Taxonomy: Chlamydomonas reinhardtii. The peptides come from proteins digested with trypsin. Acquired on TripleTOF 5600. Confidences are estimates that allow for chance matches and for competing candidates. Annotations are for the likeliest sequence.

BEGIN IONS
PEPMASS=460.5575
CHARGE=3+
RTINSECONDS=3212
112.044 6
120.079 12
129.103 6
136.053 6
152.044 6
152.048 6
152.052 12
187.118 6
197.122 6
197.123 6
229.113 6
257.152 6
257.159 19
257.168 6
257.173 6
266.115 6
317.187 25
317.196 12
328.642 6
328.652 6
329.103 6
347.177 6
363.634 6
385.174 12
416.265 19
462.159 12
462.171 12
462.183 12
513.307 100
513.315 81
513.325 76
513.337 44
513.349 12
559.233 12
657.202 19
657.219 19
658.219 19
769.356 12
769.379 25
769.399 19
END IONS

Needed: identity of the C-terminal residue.
Arginine, i.e. R.

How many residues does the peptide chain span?
12 residues long.

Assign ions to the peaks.
317.196 y3, 416.265 y4, 513.315 y5, 257.159 y5^2+, 657.202 b5, 329.103 b5^2+, 462.171 b4-98, 559.233 b5-98, 328.642 b6-98^2+, 769.356 b7-98

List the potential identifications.
S[Phospho]KS[Phospho]PPPLPVAAR, near certain, 99%